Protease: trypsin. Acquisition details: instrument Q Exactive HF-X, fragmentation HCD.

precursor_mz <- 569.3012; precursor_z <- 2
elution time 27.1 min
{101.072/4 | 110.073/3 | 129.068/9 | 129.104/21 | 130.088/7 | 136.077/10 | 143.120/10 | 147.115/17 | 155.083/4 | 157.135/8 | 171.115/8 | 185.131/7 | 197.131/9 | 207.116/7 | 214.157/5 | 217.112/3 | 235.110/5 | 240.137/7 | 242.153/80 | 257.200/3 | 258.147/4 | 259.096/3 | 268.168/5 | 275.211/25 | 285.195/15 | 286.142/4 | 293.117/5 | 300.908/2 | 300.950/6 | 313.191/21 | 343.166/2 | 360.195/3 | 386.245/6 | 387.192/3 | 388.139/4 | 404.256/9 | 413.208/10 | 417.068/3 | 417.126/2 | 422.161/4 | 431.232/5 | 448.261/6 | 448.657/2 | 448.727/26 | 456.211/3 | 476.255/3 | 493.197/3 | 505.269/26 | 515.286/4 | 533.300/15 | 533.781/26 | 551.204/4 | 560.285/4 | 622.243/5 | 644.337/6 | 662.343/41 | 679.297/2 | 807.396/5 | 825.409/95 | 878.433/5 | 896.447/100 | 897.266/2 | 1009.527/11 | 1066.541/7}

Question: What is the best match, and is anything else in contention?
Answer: AGLAYEEEKK (high, 99%)

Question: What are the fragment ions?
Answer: 896.45 y7; 825.41 y6; 242.15 b3; 662.34 y5; 505.27 y8++; 533.78 y9++; 448.73 y7++; 275.21 y2; 129.10 y1-H2O; 313.19 b4; 147.12 y1; 285.20 a4; 533.30 y4; 1009.53 y8; 143.12 int. GL-CO; 413.21 y6++; 136.08 imm. Y; 129.07 b2; 404.26 y3; 157.14 int. LA-CO; 171.12 int. GL; 240.14 int. EK-H2O; 185.13 int. LA; 207.12 int. AY-CO; 130.09 y1-NH3; 448.26 a5; 644.34 y5-H2O; 386.25 y3-H2O; 878.43 y7-H2O; 807.40 y6-H2O; 214.16 a3; 235.11 int. AY; 293.12 int. YE; 515.29 y4-H2O; 258.15 int. EK; 422.16 int. YEE; 551.20 int. YEEE; 388.14 int. EEE; 101.07 a2; 387.19 int. EEK; 259.10 int. EE; 257.20 y2-H2O; 476.26 b5; 493.20 int. AYEE

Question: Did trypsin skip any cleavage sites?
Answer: Yes: after K9 (1 in all).

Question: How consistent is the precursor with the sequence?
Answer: From the calculated m/z, 569.2930, an error of +14.5 ppm follows.

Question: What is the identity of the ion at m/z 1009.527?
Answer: m/z 1009.527 is identified as y8, representing the last 8 residues (LAYEEEKK), charge 1+.

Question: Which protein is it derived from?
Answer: Cytidylate kinase (cmk, A0A9Q3SWG8, Leuconostoc gasicomitatum), residues 49 to 58.